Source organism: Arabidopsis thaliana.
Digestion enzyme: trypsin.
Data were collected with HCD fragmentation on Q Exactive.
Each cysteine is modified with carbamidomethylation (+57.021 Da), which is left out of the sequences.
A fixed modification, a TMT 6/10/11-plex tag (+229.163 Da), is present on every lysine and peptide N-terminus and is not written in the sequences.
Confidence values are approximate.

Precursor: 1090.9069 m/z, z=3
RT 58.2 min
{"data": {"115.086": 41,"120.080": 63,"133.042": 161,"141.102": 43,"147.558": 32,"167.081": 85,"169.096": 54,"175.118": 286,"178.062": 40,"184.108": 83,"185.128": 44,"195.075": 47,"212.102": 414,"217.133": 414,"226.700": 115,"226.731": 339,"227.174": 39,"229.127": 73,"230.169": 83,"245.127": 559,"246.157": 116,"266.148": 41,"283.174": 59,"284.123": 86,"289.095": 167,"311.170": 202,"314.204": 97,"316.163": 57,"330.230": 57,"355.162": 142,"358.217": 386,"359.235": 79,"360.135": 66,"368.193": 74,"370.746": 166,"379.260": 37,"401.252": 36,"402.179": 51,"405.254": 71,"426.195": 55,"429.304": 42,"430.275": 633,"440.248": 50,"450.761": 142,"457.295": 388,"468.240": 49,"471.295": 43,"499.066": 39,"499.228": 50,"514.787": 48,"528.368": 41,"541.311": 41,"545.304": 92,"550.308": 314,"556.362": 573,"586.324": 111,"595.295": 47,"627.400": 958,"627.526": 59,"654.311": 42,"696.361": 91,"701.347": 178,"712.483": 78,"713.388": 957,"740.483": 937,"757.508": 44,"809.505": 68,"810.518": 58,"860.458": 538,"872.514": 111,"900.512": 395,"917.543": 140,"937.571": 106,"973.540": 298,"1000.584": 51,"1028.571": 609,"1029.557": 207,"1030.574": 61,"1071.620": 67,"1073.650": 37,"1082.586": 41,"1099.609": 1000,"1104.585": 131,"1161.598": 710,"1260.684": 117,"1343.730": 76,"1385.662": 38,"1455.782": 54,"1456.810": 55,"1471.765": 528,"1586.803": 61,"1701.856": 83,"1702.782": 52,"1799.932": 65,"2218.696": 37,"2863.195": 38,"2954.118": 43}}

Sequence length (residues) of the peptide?
28 residues.

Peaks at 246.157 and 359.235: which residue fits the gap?
Spacing 113.078 -> leucine or isoleucine (L/I), residue mass 113.084.

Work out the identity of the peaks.
y1	175.118
y2	246.157
y3	359.235
y4	430.275
y5	545.304
y7	713.388
y8	860.458
y9	973.540
y10	1104.585
y11	1161.598
y12	1260.684
y14	1471.765
y15	1586.803
b2	457.295
b3	556.362
b4	627.400
b5	740.483
b6	900.512
b7	1028.571
b8	1099.609
b10	1343.730
b11	1456.810
b14	1799.932
y2-NH3	229.127
y7-NH3	696.361
b8-NH3	1082.586
a1	330.230
a2	429.304
a3	528.368
a5	712.483
a6	872.514
a7	1000.584
a8	1071.620
internal AP-CO	141.102
internal AP	169.096
internal PN-CO	184.108
internal AL	185.128
internal PN	212.102
internal PF-CO	217.133
internal LL	227.174
internal PF	245.127
internal PAD	284.123
internal CQ	289.095
internal PNV	311.170
internal APF	316.163
internal PADA	355.162
internal PFL	358.217
internal CQA	360.135
internal PNVG	368.193
internal LCQ	402.179
internal DPNV	426.195
internal PADAI	468.240
internal PFLL	471.295
internal PNVGM	499.228
internal PFLLD	586.324
internal PFLLDD	701.347
immonium F	120.080
immonium C(cam)	133.042
tag ion	230.169

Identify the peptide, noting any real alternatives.
QVVALCQAPFLLDDPNVGMLFPADAIAR, probability 99%

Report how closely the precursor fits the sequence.
The error is -4.7 ppm relative to the theoretical m/z of 1090.9121.